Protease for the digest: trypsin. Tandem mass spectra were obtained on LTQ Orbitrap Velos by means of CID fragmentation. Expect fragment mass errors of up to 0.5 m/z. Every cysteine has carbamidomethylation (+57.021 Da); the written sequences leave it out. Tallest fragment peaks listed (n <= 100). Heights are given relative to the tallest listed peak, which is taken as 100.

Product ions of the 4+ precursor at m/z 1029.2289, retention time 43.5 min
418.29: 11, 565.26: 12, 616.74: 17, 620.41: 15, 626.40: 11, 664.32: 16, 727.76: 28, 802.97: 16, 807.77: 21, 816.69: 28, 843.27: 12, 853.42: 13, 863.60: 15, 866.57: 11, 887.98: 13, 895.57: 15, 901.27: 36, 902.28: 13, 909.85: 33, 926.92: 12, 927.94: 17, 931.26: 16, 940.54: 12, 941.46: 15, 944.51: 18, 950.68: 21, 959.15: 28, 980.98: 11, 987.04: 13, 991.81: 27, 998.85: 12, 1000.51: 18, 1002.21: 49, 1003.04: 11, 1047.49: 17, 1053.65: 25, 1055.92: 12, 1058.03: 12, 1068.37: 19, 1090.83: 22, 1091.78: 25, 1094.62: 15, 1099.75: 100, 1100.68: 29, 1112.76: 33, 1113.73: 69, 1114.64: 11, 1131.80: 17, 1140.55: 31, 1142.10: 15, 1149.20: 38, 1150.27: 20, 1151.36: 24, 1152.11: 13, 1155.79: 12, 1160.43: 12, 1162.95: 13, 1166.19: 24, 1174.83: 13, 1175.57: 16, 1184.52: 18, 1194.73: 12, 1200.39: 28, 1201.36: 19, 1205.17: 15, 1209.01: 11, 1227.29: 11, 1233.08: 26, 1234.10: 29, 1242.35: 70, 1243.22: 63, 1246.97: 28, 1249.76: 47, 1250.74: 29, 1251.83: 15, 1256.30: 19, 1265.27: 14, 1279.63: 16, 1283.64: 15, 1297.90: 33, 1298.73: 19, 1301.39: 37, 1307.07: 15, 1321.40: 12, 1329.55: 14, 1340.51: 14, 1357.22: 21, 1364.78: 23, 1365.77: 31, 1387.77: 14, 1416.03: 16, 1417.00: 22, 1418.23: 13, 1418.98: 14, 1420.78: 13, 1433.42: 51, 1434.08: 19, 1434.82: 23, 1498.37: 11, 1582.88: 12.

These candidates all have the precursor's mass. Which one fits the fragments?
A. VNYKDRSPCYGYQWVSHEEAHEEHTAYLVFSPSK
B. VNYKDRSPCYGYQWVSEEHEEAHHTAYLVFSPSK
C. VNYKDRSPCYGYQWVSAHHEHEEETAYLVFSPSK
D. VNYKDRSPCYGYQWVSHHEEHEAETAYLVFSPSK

The peptide is VNYKDRSPCYGYQWVSEEHEEAHHTAYLVFSPSK (B).

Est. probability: 99%
Peak annotations: 1099.75 -> y19++; 1242.35 -> y21++; 1113.73 -> y28+++; 1433.42 -> b23++; 1249.76 -> y11; 1149.20 -> y20++; 1301.39 -> y32+++; 909.85 -> b14++; 1112.76 -> y10; 1250.74 -> y11 13C; 959.15 -> b15++; 991.81 -> y17++; 1364.78 -> b22++; 1131.80 -> b18++; 664.32 -> y6; 1094.62 -> y10-H2O; 1283.64 -> b10; 863.60 -> b7; 620.41 -> b5; 1387.77 -> y23++; 1340.51 -> b11; 940.54 -> y8; 565.26 -> y5; 1055.92 -> y18++; 418.29 -> y4